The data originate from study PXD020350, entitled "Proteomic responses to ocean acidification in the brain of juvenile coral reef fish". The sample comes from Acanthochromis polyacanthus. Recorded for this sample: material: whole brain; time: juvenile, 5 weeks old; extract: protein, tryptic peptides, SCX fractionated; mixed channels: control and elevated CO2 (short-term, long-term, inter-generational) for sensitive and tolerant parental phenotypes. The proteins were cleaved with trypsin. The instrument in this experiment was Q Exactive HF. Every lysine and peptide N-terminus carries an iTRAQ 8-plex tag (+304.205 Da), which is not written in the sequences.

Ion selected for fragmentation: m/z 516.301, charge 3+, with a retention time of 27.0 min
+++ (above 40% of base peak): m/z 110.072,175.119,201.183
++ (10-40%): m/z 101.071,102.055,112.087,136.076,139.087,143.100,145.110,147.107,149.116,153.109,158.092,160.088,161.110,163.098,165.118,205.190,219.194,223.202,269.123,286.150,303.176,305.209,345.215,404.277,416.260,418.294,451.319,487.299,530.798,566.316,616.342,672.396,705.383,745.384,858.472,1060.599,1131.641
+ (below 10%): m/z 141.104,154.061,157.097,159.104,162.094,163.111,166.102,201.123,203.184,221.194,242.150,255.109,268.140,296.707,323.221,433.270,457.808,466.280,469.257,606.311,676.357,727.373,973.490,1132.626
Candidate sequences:
- IRDLEEALQR, 99%
PTMs: only the fixed ones; Chemical formula: C59[13C]7H115N20[15N]O21; Monoisotopic mass: 1545.8782 Da; Share of listed intensity explained: 46%; Precursor neutral mass: 1545.881 Da; Order not shown by the fragments: none
Ion assignments: 175.119 -> y1 | 303.176 -> y2 | 416.260 -> y3 | 487.299 -> y4 | 616.342 -> y5 | 745.384 -> y6 | 858.472 -> y7 | 973.490 -> y8 | 418.294 -> b1 | 345.215 -> b3++ | 466.280 -> b5++ | 1060.599 -> b6 | 530.798 -> b6++ | 1131.641 -> b7 | 566.316 -> b7++ | 158.092 -> y1-NH3 | 286.150 -> y2-NH3 | 727.373 -> y6-H2O | 672.396 -> b3-NH3 | 101.071 -> Imm-Q | 102.055 -> Imm-E | 112.087 -> Imm-R-NH3